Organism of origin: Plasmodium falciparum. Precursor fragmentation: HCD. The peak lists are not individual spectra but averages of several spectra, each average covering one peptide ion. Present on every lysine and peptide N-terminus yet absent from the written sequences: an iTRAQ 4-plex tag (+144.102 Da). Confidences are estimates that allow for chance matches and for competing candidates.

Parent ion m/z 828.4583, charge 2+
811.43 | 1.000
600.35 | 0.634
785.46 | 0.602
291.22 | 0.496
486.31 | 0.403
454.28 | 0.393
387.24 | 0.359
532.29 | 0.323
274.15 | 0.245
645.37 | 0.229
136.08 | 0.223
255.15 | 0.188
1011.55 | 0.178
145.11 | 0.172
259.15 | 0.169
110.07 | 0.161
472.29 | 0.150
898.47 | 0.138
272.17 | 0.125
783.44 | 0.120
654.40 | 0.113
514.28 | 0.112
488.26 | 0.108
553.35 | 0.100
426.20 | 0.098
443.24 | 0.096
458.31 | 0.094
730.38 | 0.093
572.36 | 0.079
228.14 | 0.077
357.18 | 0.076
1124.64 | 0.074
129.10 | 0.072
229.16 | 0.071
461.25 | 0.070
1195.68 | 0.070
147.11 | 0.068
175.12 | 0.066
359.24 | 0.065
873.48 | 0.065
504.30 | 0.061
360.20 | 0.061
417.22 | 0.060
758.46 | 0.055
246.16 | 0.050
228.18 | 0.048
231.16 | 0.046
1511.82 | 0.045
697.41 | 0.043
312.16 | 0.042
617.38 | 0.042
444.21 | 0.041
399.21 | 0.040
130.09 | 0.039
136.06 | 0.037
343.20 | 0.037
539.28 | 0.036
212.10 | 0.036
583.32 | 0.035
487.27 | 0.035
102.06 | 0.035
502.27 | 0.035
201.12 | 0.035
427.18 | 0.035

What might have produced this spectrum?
{"NTTAIIDETVYK": "99%"}

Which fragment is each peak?
mz,ion
102.06,immonium E
136.08,immonium Y
145.11,cleaved tag
231.16,a1
259.15,b1
291.22,y1
360.20,b2
443.24,b3-H2O
454.28,y2
461.25,b3
504.30,a4
514.28,b4-H2O
532.29,b4
553.35,y3
617.38,a5
645.37,b5
654.40,y4
758.46,b6
783.44,y5
873.48,b7
898.47,y6
1011.55,y7
1124.64,y8
1195.68,y9

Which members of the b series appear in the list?
b1, b2, b3, b4, b5, b6 and b7.

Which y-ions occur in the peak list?
y1, y2, y3, y4, y5, y6, y7, y8 and y9.

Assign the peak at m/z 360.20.
m/z 360.20 corresponds to b2, i.e. the first 2 residues (NT), charge 1+.